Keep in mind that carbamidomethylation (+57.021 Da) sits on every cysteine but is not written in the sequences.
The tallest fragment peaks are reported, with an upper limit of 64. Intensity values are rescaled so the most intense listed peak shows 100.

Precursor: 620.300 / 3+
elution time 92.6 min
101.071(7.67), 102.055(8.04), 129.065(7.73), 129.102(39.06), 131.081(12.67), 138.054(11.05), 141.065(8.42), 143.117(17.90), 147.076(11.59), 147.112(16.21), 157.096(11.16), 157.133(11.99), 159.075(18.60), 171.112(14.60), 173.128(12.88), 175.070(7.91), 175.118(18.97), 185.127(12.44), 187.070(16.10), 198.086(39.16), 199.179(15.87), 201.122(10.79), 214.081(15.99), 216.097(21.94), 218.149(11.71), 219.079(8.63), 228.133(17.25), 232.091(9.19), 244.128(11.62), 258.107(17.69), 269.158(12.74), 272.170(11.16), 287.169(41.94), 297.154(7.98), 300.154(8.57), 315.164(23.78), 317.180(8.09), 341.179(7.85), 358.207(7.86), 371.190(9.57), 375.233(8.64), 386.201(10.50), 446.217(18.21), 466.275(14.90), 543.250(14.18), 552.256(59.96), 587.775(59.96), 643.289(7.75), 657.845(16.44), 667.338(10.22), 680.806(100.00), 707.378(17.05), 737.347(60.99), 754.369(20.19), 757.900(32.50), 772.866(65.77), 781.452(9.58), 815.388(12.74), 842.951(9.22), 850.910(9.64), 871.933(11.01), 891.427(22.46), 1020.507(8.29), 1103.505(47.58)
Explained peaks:
102.055 → imm(E)
129.102 → int. GV-CO
131.081 → a2
141.065 → b2-H2O
143.117 → int. VA-CO
157.096 → int. GV
157.133 → int. AL-CO
159.075 → b2
171.112 → int. VA
173.128 → int. SL-CO
175.118 → y1
185.127 → int. AL
187.070 → int. GE
198.086 → b3-H2O
201.122 → int. SL
216.097 → b3
228.133 → int. GVA
244.128 → y4-NH3++
258.107 → int. GEA
287.169 → a4
297.154 → b4-H2O
300.154 → int. LGE
315.164 → b4
358.207 → y3-NH3
371.190 → int. ALGE
375.233 → y3
386.201 → b5
446.217 → y7++
543.250 → y9-H2O++
552.256 → y9++
587.775 → y10++
643.289 → y11-H2O++
667.338 → y5
680.806 → y12++
737.347 → y13++
754.369 → y6
772.866 → y14++
850.910 → y16++
891.427 → y7
1103.505 → y9
Best hit: ASGVALGEAPDHSYESLR, probability 99%
Mods: none; Explained intensity: 76%; Bonds covered: 12 of 17; Neutral mass: 1857.878 Da; Order not fixed by the main ion series: A1-S2, G7-E8, P10-D11, Y14-E15, S16-L17

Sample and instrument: This sample is of Homo sapiens origin. Sample details: material: colorectal tissue, microdissected cells (FFPE); clinical group: adenoma. For these spectra the fragmentation method was HCD.